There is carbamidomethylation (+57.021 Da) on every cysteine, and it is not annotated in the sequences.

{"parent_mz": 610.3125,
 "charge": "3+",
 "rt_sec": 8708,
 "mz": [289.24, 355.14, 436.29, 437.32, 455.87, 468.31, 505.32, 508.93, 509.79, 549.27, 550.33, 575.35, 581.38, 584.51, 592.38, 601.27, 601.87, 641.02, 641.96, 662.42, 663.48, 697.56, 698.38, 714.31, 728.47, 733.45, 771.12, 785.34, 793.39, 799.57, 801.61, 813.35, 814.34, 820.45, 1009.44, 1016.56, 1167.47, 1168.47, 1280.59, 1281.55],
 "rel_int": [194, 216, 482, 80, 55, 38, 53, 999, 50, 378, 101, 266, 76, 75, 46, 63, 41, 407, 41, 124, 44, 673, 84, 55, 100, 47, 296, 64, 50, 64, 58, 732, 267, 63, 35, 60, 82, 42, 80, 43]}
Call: WEDPEGVPVSALIFGGR - 99%
Elemental formula: C84H125N21O25 | Mass error: +0.1 ppm | Share of listed intensity explained: 87% | Cleavages seen: 10 of 16 | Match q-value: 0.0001 | Neutral mass: 1827.916 Da | Order taken from the database: W1-G6, G16-R17
Matched peaks:
289.24 → y3
436.29 → y4
549.27 → y5
662.42 → y6
733.45 → y7
820.45 → y8
1016.56 → y10
508.93 → y10^2
714.31 → b6
813.35 → b7
455.87 → b8^2
1009.44 → b9
505.32 → b9^2
1167.47 → b11
584.51 → b11^2
1280.59 → b12
641.02 → b12^2
697.56 → b13^2
771.12 → b14^2
799.57 → b15^2
575.35 → b11-H2O^2
785.34 → a7
437.32 → y4 13C
550.33 → y5 13C
663.48 → y6 13C
814.34 → b7 13C
1168.47 → b11 13C
1281.55 → b12 13C

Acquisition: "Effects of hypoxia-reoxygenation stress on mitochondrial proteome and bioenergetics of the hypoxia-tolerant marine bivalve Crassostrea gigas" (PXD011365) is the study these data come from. Sample from Magallana gigas. The sample: material: gill mitochondria; extract: phosphoprotein-enriched mitochondrial proteins. Proteolytic enzyme: trypsin. These are CID spectra. Fragment tolerance: 0.5 m/z.